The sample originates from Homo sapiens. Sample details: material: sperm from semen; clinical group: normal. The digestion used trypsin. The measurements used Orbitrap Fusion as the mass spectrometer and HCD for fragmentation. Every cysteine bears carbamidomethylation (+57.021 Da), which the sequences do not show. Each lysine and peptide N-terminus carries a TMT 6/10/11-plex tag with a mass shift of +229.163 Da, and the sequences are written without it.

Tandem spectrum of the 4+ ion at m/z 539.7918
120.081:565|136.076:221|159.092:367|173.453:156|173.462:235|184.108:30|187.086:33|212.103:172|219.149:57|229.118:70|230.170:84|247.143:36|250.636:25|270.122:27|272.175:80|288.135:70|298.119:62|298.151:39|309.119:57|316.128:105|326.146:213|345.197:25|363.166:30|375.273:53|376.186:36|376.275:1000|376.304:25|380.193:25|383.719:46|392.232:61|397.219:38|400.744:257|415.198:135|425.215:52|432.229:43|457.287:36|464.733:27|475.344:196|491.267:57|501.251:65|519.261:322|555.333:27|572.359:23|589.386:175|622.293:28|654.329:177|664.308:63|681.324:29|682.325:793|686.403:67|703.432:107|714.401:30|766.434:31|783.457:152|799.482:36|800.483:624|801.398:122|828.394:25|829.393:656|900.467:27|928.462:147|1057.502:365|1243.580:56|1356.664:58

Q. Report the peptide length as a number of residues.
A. A total of 14 residues.

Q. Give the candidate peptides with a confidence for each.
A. N[Deamidated]SSYFVEWIPNNVK
Match probability: 99%

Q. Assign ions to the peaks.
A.
y1	376.275
y2	475.344
y3	589.386
y4	703.432
y5	800.483
y5^2	400.744
y6^2	457.287
b1	345.197
b2	432.229
b3	519.261
b4	682.325
b5	829.393
b6	928.462
b7	1057.502
b8	1243.580
b9	1356.664
y3-NH3	572.359
y4-NH3	686.403
y5-NH3	783.457
y5-NH3^2	392.232
b2-NH3	415.198
b3-H2O	501.251
b4-H2O	664.308
a3	491.267
a4	654.329
a5	801.398
a6	900.467
int(PN-CO)	184.108
int(PN)	212.103
int(FV-CO)	219.149
int(VE)	229.118
int(FV)	247.143
int(EW-CO)	288.135
int(EW-H2O)	298.119
int(EW)	316.128
int(PNN)	326.146
int(FVE)	376.186
int(PNNV)	425.215
imm. F	120.081
imm. Y	136.076
imm. W	159.092
intact tag	230.170

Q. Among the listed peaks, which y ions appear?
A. y1, y2, y3, y4, y5 and y6.

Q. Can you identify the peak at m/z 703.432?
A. The peak at m/z 703.432 is assigned to y4, which represents the last 4 residues (NNVK), charge 1+.